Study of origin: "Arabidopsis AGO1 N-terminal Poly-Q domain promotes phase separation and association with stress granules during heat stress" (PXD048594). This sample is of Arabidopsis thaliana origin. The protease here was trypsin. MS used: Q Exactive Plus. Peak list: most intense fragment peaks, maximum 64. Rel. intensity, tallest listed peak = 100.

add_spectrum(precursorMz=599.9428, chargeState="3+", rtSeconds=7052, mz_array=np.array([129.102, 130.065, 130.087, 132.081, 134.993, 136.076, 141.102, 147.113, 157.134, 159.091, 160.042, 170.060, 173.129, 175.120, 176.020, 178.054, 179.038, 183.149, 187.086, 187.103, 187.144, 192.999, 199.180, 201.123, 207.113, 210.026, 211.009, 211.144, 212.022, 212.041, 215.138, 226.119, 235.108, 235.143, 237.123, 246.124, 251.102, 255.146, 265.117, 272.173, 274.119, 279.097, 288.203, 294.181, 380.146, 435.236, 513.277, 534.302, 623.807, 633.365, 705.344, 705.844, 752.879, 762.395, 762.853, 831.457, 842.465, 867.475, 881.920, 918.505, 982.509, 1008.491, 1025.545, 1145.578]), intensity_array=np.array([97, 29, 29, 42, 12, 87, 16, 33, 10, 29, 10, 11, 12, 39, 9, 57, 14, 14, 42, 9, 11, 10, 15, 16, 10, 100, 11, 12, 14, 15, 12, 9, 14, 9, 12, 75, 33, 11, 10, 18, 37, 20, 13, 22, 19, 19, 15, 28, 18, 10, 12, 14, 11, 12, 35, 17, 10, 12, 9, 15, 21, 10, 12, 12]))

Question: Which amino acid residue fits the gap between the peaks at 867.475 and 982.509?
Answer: The gap equals 115.034 and corresponds to aspartate (D), which has a residue mass of 115.027.

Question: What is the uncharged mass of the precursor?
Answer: First m/z − 1.00728, then × 3: 1796.807 Da.

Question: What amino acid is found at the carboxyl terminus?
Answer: K (lysine).

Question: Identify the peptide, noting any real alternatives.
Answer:
* SWDYTYDGKKEMFK | 0.99

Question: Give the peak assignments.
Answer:
- y1, 147.113
- y2, 294.181
- y7, 867.475
- y8, 982.509
- y9, 1145.578
- y10^2, 623.807
- y11^2, 705.344
- y12^2, 762.853
- b2, 274.119
- y1-18, 129.102
- y1-17, 130.087
- a2, 246.124
- int. DYT, 380.146
- immonium Y, 136.076
- immonium W, 159.091
- y11^2 13C, 705.844

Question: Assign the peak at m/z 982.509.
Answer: The signal at m/z 982.509 corresponds to y8, namely the last 8 residues (DGKKEMFK), charge 1+.

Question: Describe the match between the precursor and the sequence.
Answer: We calculate m/z 599.9433, so the error is -0.8 ppm.

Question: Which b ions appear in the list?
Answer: b2.

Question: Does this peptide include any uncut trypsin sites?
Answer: 2, C-terminal to K9 and K10.